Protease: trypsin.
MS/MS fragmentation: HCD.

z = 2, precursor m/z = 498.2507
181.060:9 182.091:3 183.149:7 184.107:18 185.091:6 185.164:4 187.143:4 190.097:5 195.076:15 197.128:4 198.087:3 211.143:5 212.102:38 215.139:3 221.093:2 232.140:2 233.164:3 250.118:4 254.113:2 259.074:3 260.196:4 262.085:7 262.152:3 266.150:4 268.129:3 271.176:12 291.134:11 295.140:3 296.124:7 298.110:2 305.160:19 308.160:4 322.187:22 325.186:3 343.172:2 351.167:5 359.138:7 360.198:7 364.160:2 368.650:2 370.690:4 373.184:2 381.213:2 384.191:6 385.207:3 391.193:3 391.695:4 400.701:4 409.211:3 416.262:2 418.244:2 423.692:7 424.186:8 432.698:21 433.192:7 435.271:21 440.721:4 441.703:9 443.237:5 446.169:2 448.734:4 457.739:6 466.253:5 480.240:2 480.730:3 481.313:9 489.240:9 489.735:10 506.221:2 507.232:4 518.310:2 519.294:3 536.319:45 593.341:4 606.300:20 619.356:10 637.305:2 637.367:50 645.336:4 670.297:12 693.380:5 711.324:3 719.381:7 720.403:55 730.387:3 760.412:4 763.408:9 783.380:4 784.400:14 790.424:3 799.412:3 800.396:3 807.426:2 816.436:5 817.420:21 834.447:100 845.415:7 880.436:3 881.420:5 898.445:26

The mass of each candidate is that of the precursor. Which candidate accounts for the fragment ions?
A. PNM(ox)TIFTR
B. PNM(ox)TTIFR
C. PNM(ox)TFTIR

Candidate B: PNM(ox)TTIFR.

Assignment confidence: 99%
Peaks accounted for: y7-CH4SO (834.447), y6-CH4SO (720.403), y5 (637.367), y4 (536.319), b2 (212.102), y7 (898.445), y2 (322.187), y3 (435.271), y2-NH3 (305.160), a2 (184.107), b2-NH3 (195.076), y6 (784.400), y5-H2O (619.356), precursor-NH3++ (489.735), b3 (359.138), y6-NH3++ (384.191), precursor-CH4SO++ (466.253), y7-NH3 (881.420), y7-H2O++ (440.721), b3-CH4SO (295.140), y4-NH3 (519.294), y7-H2O (880.436), y4-H2O (518.310), y3-NH3 (418.244)